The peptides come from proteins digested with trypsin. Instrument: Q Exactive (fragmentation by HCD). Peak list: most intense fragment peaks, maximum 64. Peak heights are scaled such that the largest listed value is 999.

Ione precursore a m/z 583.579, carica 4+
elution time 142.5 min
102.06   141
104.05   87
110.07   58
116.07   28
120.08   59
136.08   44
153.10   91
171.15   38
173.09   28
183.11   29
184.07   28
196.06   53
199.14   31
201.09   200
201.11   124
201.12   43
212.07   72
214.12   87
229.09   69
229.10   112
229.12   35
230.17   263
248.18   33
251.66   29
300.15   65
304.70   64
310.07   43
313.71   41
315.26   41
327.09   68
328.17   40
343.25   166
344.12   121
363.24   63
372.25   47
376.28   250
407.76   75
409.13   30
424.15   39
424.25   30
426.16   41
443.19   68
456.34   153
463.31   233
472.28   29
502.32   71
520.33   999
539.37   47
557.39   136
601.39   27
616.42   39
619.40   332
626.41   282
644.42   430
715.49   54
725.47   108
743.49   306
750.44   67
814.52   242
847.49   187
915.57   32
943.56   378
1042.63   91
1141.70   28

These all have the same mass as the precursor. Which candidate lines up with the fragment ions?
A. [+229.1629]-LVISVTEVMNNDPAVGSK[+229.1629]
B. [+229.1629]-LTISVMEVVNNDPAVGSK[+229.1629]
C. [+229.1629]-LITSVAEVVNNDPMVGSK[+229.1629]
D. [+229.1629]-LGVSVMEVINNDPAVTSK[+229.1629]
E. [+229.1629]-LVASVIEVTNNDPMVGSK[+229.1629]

(C)

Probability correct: 99%
Ion assignments: 102.06 is imm E | 104.05 is imm M | 171.15 is int. VV-CO | 173.09 is int. AE-CO | 199.14 is int. VV | 201.09 is int. AE | 201.11 is int. PM-CO | 201.12 is int. EV-CO | 214.12 is int. VN | 229.09 is int. NN | 229.10 is int. PM | 229.12 is int. EV | 230.17 is tag ion | 251.66 is y3-H2O 2+ | 300.15 is int. VAE | 315.26 is a1 | 328.17 is int. PMV | 343.25 is b1 | 344.12 is int. NND | 376.28 is y1 | 424.25 is y6 2+ | 443.19 is int. VNND | 456.34 is b2 | 463.31 is y2 | 502.32 is y3-H2O | 520.33 is y3 | 539.37 is b3-H2O | 557.39 is b3 | 601.39 is y4-H2O | 616.42 is a4 | 619.40 is y4 | 626.41 is b4-H2O | 644.42 is b4 | 715.49 is a5 | 725.47 is b5-H2O | 743.49 is b5 | 750.44 is y5 | 814.52 is b6 | 847.49 is y6 | 915.57 is a7 | 943.56 is b7 | 1042.63 is b8 | 1141.70 is b9